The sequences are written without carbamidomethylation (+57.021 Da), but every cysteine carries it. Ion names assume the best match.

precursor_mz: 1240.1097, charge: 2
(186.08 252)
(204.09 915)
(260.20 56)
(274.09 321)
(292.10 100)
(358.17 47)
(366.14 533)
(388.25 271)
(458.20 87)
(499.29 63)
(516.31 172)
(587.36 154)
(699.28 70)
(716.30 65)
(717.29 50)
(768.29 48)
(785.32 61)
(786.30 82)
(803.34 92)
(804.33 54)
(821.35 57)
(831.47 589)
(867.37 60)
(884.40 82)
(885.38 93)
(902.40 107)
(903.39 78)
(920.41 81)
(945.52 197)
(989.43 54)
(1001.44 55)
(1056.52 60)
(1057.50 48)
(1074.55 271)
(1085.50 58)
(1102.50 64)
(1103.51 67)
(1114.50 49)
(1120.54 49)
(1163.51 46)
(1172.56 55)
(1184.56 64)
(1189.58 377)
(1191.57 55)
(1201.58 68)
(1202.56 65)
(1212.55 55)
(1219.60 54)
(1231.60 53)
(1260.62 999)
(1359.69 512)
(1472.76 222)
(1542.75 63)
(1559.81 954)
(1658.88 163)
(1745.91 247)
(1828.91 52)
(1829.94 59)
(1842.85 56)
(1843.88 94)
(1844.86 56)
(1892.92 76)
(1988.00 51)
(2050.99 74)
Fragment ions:
  260.20 y2 +LK
  388.25 y4 +GA
  516.31 y5 +Q
  587.36 y6 +A
  831.47 y8 +PF
  945.52 y9 +N
  1074.55 y10 +E
  1189.58 y11 +D
  1260.62 y12 +A
  1359.69 y13 +V
  1472.76 y14 +L
  1559.81 y15 +S
  1658.88 y16 +V
  1745.91 y17 +S
  1892.92 y18 +M[Oxidation]
  2050.99 y20 +GT
  358.17 b4
  821.35 b9
  920.41 b10 +V
  1120.54 b12 +SL
  1219.60 b13 +V
  499.29 y5-NH3
  1172.56 y11-NH3
  716.30 b8-H2O
  717.29 b8-NH3
  803.34 b9-H2O
  902.40 b10-H2O
  903.39 b10-NH3
  989.43 b11-H2O
  1102.50 b12-H2O
  1103.51 b12-NH3
  1201.58 b13-H2O
  1202.56 b13-NH3
  1231.60 parent-NH3++
Proposed sequence: VSNGAGTM[Oxidation]SVSLVADENPFAQGALK (confident, 99%)
Modifications: oxidation on M8 | Precursor error: -0.5 ppm | Explained intensity: 64% | Cleavages seen: 17 of 24

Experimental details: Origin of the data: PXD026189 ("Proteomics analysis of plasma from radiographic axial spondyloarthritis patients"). Taxonomy: Homo sapiens. Digest: trypsin. MS instrument: Q Exactive HF.